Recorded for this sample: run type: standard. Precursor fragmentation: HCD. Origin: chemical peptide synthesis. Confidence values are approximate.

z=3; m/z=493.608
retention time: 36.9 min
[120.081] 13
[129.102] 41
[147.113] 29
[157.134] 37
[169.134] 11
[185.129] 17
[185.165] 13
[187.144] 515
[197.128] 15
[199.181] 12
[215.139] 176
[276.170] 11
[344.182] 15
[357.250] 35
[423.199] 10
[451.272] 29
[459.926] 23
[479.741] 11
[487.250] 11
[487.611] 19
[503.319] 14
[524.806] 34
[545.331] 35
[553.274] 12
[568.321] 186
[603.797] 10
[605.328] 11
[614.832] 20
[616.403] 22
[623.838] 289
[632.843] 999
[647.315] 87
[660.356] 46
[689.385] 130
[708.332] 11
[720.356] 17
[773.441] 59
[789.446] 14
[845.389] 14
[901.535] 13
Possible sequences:
#1 TLESFKLDSTPLK, probability 99%
Formula: C67H111N15O22; Monoisotopic mass: 1477.8028 Da; Share of listed intensity explained: 88%; Bonds covered: 10 of 12; Precursor neutral mass: 1477.802 Da
Peak identities: 147.113 y1+; 357.250 y3+; 545.331 y5+; 660.356 y6+; 773.441 y7+; 901.535 y8+; 451.272 y8++; 524.806 y9++; 568.321 y10++; 632.843 y11++; 689.385 y12++; 459.926 y12+++; 215.139 b2+; 344.182 b3+; 129.102 y1-H2O+; 623.838 y11-H2O++; 197.128 b2-H2O+; 553.274 b10-NH3++; 187.144 a2+; 276.170 int FK; 120.081 immonium F